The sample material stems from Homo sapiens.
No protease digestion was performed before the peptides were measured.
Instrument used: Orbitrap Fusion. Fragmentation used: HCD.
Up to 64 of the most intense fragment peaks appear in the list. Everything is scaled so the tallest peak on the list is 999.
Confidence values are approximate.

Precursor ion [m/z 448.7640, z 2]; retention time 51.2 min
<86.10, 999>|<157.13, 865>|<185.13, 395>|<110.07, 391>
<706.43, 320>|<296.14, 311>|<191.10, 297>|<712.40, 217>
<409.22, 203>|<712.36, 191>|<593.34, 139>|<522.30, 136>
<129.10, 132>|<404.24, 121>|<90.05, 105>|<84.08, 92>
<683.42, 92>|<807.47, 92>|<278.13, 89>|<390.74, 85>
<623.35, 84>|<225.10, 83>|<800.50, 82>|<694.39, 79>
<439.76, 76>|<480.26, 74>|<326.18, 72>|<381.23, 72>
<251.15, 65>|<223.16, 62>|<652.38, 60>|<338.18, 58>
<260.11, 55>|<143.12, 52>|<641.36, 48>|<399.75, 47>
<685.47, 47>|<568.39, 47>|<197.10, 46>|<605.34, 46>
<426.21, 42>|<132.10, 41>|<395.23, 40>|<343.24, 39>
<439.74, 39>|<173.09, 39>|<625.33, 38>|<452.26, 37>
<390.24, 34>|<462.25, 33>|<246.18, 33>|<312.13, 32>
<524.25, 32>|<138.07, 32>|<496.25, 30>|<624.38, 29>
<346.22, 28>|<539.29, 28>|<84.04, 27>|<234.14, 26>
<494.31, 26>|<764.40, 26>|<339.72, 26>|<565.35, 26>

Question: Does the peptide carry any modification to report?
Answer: Negative.

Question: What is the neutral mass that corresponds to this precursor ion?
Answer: From (m/z − 1.00728) × 2 we get 895.513 Da.

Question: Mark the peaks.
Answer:
y1 +A: 90.05
y2 +T: 191.10
y6: 641.36
y7 +A: 712.40
b2 +AL: 185.13
b5 +ASH: 480.26
b6 +I: 593.34
b7 +L: 706.43
b8 +T: 807.47
b8^2: 404.24
y2-H2O: 173.09
y6-H2O: 623.35
y7-H2O: 694.39
b5-H2O: 462.25
b8-H2O^2: 395.23
a2: 157.13
a5: 452.26
a6: 565.35
precursor-H2O^2: 439.76
internal SH-CO: 197.10
internal HI-CO: 223.16
internal SH: 225.10
internal HI: 251.15
internal ASH-H2O: 278.13
internal ASH: 296.14
internal SHI: 338.18
internal LASH: 409.22
imm L/I: 86.10
imm H: 110.07

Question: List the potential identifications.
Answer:
1) ALASHILTA - almost certain

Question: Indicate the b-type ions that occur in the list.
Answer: b2, b5, b6, b7 and b8.

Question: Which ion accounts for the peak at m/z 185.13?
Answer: The signal at m/z 185.13 is annotated b2: the first 2 residues (AL), charge 1+.

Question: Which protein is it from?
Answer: DNA fragmentation factor subunit alpha (DFFA, O00273), residues 236 to 244.